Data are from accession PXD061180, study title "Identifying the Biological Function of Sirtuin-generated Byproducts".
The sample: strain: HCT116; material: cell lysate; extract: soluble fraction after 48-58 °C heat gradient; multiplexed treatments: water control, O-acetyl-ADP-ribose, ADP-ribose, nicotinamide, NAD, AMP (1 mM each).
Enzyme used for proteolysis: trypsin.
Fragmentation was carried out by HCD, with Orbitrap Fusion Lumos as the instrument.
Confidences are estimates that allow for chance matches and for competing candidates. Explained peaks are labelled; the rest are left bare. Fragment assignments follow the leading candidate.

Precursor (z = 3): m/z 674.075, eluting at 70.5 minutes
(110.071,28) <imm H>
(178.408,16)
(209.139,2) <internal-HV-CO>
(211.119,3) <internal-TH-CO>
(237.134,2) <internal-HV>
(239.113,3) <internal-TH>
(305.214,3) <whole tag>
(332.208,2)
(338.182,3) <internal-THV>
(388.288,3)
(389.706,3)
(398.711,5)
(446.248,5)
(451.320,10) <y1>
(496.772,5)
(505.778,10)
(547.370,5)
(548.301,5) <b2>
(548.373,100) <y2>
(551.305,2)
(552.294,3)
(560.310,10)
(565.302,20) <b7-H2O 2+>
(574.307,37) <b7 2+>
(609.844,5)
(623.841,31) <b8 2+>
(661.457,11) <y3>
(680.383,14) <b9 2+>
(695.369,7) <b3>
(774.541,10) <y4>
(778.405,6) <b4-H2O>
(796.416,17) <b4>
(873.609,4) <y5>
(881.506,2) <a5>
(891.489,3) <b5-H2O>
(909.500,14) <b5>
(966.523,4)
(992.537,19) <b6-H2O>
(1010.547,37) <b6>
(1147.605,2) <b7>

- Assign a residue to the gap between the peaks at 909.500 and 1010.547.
  The interval measures 101.047 and matches threonine (T), residue mass 101.048.

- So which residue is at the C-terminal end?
  K, lysine.

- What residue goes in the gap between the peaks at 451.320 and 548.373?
  It works out to 97.053, which fits proline (P) (residue mass 97.053).

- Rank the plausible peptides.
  {"[TMTpro]-NEFTITHVLIPK[TMTpro]": "very strong"}

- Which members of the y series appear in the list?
  y1, y2, y3, y4 and y5.

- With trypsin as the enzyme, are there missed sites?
  No.

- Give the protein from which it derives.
  STAM-binding protein (STAMBP, O95630), residues 292 to 303.

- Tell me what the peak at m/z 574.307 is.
  What appears at m/z 574.307 is b7 2+, namely the first 7 residues (NEFTITH), charge 2+.